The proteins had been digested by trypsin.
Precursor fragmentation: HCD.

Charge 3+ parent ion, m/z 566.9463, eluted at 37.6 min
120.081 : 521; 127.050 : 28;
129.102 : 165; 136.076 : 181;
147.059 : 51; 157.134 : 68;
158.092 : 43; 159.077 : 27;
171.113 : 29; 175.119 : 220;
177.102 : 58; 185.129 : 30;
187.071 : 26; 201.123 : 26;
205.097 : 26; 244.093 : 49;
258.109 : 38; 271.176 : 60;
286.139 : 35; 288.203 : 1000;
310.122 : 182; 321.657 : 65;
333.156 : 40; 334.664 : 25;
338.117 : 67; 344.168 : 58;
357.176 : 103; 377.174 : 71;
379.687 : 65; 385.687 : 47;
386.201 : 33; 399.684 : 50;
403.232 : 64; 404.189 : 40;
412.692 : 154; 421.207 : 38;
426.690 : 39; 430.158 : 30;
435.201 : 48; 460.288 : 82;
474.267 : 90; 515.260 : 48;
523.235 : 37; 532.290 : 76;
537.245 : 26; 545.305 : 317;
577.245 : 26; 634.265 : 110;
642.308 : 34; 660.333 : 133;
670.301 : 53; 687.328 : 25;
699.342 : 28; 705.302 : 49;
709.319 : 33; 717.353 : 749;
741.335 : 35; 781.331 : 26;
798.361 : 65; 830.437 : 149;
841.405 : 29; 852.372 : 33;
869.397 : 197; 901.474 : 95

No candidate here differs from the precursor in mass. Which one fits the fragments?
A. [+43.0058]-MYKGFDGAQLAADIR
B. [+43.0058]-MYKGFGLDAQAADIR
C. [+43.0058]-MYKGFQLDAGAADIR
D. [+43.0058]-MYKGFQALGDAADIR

D: [+43.0058]-MYKGFQALGDAADIR. Series b and y, matched ions: 9 for A, 9 for B, 12 for C and 16 for D.

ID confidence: confident, 99%
Assignments:
120.081: imm. F
136.076: imm. Y
147.059: a1
157.134: internal AL-CO
158.092: y1-NH3
159.077: internal DA-CO
171.113: internal LG
175.119: y1
177.102: internal GF-CO
185.129: internal AL
187.071: internal DA
205.097: internal GF
244.093: internal GDA
258.109: internal DAA
271.176: y2-NH3
286.139: internal LGD
288.203: y2
310.122: a2
333.156: internal GFQ
338.117: b2
357.176: internal ALGD
386.201: y3-NH3
399.684: b6 2+
403.232: y3
426.690: b7-NH3 2+
435.201: b7 2+
474.267: y4
523.235: b4
545.305: y5
642.308: a5
660.333: y6
670.301: b5
699.342: y7-H2O
717.353: y7
781.331: b6-NH3
798.361: b6
830.437: y8
841.405: a7
852.372: b7-NH3
869.397: b7
901.474: y9